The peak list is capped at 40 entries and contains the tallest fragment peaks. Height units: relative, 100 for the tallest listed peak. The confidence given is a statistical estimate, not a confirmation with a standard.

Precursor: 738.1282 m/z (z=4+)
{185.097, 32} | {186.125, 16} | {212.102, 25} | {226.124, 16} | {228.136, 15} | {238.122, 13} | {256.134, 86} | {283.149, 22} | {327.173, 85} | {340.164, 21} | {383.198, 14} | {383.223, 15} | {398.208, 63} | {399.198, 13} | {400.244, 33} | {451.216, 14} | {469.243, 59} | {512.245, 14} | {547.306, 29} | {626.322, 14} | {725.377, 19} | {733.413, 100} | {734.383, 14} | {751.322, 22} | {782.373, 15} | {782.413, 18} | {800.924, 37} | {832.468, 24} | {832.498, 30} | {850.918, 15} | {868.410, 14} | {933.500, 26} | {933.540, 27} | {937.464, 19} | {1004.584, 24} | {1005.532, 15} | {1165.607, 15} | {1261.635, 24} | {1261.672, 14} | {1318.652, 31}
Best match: [Acetyl]-AAAAAAVGPGAGGAGSAVPGGAGPC[Carbamidomethyl]ATVSVFPGAR, probability 0.90
Modified residues: acetylation on the N-terminus and carbamidomethylation on C25
Molecular formula: C126H201N39O41S
Cleavages seen: 11 of 34
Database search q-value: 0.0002
Organism: Homo sapiens
Residues whose order the peaks leave open: A1-A2, V7-A22, P24-A26, S29-V30, F31-R35
Fragment annotation:
  185.097 b2
  228.136 a3
  238.122 b3-18
  256.134 b3
  327.173 b4
  340.164 internal-PGAGG
  383.198 y4-17
  398.208 b5
  469.243 b6
  547.306 y5
  733.413 y7
  832.468 y8
  933.500 y9
  1261.635 y12
  1318.652 y13

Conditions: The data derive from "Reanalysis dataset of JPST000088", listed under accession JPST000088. The biological source of the sample is Homo sapiens. Proteins were digested with trypsin. Instrument: TripleTOF 5600.